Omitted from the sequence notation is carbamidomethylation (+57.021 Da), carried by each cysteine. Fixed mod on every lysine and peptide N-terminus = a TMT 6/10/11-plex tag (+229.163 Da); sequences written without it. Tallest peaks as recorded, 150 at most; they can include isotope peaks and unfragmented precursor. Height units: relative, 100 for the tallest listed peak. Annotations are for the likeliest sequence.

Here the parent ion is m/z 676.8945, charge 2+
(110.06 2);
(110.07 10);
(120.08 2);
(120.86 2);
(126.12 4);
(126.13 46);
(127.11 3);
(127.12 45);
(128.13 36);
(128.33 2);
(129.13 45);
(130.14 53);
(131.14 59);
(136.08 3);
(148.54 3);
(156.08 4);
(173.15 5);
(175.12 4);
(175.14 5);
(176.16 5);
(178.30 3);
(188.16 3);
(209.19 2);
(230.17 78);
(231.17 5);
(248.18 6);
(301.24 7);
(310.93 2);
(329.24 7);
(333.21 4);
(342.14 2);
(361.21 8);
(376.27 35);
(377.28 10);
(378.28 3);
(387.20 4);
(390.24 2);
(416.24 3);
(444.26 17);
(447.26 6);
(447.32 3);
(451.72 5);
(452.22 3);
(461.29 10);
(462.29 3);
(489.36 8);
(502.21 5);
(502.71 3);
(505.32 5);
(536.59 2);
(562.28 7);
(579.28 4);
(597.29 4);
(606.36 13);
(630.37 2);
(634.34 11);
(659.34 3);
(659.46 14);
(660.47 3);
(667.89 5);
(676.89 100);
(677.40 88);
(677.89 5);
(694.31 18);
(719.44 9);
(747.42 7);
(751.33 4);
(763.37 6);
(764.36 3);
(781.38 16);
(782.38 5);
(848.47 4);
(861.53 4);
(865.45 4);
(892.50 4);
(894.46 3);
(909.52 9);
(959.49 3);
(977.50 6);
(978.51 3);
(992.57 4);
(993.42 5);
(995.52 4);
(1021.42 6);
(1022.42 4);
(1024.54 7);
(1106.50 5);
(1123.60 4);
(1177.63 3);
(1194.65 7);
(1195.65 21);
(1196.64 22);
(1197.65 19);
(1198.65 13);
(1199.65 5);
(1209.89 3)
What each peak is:
y_1 +K: 376.27
y_2 +E: 505.32
y_3 +T: 606.36
y_4 +L: 719.44
y_5 +W[Trp->Kynurenin]: 909.52
y_6 +D: 1024.54
b_1 +V: 329.24
b_2 +D: 444.26
b_3 +W[Trp->Kynurenin]: 634.34
b_4 +L: 747.42
b_5 +T: 848.47
b_6 +E: 977.50
y_5-NH3: 892.50
b_6-H2O: 959.49
a_1: 301.24
p-H2O 2+: 667.89
p 2+: 676.89
tag ion: 230.17
reporter ion: 126.12
reporter ion: 126.13
reporter ion: 127.12
reporter ion: 128.13
reporter ion: 129.13
reporter ion: 130.14
reporter ion: 131.14
tag ion isotope: 231.17
y_1 isotope: 377.28
y_1 2nd isotope: 378.28
Peptide call: VDW[Trp->Kynurenin]LTEK (90%)
Modifications: oxidation to kynurenine on W3 | Calculated mass: 1351.7753 Da | Precursor mass error: -0.6 ppm | Bond coverage: 6 of 6 | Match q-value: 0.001 | Residues whose order the peaks leave open: none

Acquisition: Organisms in this study: Homo sapiens and Mus musculus. Experimental condition: method: TMT isobaric labelling, high pH reversed-phase fractionation, nanoLC-MS/MS DDA; fraction: fraction 11. Proteolysis was carried out with trypsin. Fragmentation method: HCD.